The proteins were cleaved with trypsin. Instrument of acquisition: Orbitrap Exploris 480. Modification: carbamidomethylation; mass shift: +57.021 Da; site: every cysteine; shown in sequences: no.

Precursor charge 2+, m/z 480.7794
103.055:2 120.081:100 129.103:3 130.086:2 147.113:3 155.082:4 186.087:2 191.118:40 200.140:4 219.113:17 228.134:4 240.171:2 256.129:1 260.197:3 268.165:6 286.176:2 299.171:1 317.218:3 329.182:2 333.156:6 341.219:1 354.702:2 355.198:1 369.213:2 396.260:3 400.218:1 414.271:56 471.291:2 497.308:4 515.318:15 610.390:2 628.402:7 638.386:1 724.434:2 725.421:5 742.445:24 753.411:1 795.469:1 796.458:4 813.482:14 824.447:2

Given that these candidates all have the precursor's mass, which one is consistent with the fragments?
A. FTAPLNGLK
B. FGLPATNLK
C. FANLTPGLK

C.

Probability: 99%
Peak labels: 120.081 imm F; 414.271 y4; 191.118 a2; 742.445 y7; 219.113 b2; 515.318 y5; 813.482 y8; 628.402 y6; 268.165 int. PGL; 333.156 b3; 725.421 y7-NH3; 796.458 y8-NH3; 497.308 y5-H2O; 155.082 int. PG; 228.134 int. NL; 200.140 int. NL-CO; 317.218 y3; 147.113 y1; 260.197 y2; 396.260 y4-H2O; 129.103 y1-H2O; 186.087 int. AN; 130.086 y1-NH3; 610.390 y6-H2O; 724.434 y7-H2O; 329.182 int. NLT; 369.213 int. LTPG; 400.218 int. ANLT; 256.129 int. TPG; 795.469 y8-H2O; 299.171 int. ANL